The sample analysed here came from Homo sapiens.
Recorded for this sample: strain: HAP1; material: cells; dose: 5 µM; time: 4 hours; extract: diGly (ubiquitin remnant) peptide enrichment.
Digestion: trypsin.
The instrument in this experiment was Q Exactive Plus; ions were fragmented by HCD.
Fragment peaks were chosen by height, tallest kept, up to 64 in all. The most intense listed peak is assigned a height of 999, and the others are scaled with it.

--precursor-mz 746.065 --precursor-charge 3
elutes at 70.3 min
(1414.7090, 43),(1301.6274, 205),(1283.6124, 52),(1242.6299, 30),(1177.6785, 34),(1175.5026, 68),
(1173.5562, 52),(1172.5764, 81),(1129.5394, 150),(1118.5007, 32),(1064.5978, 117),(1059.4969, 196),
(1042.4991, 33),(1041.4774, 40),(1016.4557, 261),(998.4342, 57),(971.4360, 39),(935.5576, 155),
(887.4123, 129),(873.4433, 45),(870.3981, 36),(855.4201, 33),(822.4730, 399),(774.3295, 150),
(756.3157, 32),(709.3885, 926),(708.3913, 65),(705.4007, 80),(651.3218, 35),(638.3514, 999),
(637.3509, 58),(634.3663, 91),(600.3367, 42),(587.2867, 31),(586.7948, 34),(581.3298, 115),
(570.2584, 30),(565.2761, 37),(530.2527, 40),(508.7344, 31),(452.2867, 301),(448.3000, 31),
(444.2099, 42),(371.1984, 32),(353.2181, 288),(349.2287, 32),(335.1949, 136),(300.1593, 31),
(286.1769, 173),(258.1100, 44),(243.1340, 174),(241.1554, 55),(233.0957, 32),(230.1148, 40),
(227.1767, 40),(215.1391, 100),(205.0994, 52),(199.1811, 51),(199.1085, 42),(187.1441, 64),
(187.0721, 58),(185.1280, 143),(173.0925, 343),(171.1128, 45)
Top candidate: TALPTSGSSAGELELLAGEVPAR(+10.01), near certain, 99%
PTMs: a heavy SILAC label on R23
Theoretical neutral mass: 2235.1622 Da
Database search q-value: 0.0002
Protein's organism: Homo sapiens
Fragment matches:
171.1128 PT-CO internal
173.0925 b2
185.1280 y1
187.0721 GE internal
199.1085 PT internal
199.1811 LL-CO internal
215.1391 EL-CO internal
227.1767 LL internal
243.1340 EL internal
258.1100 AGE internal
286.1769 b3
353.2181 y3
452.2867 y4
581.3298 y5
638.3514 y6
709.3885 y7
822.4730 y8
855.4201 b10-H2O
935.5576 y9
1059.4969 b12
1064.5978 y10
1172.5764 b13
1177.6785 y11
1283.6124 b14-H2O
1301.6274 b14
1414.7090 b15